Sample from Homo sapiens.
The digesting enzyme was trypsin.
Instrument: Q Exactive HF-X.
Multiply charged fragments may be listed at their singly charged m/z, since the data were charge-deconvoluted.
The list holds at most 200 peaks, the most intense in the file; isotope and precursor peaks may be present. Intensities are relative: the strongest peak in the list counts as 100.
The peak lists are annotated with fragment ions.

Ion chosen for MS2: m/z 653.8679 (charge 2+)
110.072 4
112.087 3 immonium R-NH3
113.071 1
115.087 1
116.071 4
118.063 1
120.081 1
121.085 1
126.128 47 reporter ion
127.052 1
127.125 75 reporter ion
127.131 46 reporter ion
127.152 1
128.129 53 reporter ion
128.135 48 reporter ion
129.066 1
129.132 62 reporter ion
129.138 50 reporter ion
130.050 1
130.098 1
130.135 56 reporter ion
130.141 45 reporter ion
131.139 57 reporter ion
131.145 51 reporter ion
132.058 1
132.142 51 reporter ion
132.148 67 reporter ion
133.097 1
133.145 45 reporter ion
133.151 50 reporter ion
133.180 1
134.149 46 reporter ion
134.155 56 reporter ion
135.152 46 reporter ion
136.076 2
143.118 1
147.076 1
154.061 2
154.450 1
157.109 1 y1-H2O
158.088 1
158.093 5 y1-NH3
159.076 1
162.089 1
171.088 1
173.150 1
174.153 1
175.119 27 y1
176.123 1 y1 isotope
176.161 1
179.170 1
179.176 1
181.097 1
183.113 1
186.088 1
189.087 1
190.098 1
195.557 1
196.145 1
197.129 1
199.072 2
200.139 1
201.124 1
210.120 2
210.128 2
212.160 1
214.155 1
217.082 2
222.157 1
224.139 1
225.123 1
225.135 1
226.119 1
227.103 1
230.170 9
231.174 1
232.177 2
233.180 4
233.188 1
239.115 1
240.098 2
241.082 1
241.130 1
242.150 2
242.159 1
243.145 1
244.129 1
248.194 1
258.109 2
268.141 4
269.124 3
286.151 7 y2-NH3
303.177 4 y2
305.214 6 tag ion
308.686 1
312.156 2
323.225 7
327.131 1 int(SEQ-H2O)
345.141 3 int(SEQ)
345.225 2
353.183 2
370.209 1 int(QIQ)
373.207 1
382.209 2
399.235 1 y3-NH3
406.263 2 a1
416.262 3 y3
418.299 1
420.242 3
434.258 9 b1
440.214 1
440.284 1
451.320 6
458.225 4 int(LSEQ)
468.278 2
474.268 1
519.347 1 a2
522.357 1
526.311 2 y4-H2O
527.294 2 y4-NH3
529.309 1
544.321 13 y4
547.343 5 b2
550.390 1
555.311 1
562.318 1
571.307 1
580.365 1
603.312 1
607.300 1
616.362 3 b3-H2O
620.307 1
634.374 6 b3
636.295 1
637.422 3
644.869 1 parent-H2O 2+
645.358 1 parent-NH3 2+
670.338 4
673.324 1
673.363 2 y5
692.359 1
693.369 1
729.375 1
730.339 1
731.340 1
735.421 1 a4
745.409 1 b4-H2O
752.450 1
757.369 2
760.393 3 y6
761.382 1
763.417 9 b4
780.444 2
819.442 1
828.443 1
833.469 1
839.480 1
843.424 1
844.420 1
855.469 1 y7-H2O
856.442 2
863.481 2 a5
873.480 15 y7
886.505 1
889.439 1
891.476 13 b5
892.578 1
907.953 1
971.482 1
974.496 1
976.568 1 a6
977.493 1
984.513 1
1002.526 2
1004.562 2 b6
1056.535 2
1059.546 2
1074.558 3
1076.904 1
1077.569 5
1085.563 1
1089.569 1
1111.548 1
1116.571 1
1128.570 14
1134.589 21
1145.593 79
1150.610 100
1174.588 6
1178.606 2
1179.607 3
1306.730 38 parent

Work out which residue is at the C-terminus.
Arginine (R).

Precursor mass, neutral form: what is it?
Subtract 1.00728 from the m/z and multiply the result by 2: 1305.721 Da.

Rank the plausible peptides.
(tmtpro)-ELSEQIQR
Reliability: very strong, 99%
Other contenders: none